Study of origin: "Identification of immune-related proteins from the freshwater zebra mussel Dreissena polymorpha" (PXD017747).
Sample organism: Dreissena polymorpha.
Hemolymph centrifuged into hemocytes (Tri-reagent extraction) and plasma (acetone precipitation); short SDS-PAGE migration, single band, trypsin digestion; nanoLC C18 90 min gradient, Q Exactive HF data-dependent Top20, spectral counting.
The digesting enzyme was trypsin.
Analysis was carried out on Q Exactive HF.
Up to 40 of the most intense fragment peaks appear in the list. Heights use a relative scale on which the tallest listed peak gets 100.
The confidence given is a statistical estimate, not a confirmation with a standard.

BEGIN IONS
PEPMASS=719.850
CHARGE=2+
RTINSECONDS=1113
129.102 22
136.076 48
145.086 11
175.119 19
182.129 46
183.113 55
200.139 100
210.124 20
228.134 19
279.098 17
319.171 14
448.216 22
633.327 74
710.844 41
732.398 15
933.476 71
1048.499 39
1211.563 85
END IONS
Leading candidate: QVYDSNVGKEGSR
Estimated confidence: almost certain, 99%
PTMs: none; Formula: C59H95N19O23; Calculated mass: 1437.6848 Da; Backbone bonds with an ion: 8 of 12; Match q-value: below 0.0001; Measured neutral mass: 1437.685 Da
Assignments: Imm-Y (136.076); y1 (175.119); a2 (200.139); b2-18 (210.124); b2 (228.134); int. YD (279.098); y3 (319.171); y4 (448.216); y6 (633.327); precursor-18^2 (710.844); y7 (732.398); y9 (933.476); y10 (1048.499); y11 (1211.563)